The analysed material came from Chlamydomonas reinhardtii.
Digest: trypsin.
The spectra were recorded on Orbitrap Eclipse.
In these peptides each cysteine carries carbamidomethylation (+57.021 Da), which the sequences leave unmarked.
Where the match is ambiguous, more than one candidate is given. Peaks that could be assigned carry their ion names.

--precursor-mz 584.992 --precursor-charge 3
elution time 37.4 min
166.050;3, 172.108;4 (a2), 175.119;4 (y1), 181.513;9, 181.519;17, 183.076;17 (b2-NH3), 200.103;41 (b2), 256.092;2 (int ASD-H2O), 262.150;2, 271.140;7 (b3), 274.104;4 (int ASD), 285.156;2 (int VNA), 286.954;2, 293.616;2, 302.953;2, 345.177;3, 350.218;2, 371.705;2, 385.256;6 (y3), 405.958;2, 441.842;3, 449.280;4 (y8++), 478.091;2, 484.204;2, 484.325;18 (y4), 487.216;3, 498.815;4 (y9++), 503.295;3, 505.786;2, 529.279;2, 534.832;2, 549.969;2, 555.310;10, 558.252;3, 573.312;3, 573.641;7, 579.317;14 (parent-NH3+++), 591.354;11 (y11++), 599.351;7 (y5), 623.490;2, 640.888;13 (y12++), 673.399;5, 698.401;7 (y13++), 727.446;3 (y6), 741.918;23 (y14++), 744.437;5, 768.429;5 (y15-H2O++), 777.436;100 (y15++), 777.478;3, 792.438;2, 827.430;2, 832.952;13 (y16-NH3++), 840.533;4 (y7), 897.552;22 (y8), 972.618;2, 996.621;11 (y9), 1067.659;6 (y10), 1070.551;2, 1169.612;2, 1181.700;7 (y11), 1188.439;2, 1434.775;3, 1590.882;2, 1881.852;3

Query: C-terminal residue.
Residue: arginine (R).

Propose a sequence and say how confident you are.
AQASDVNAVGLKDVPLR [near certain]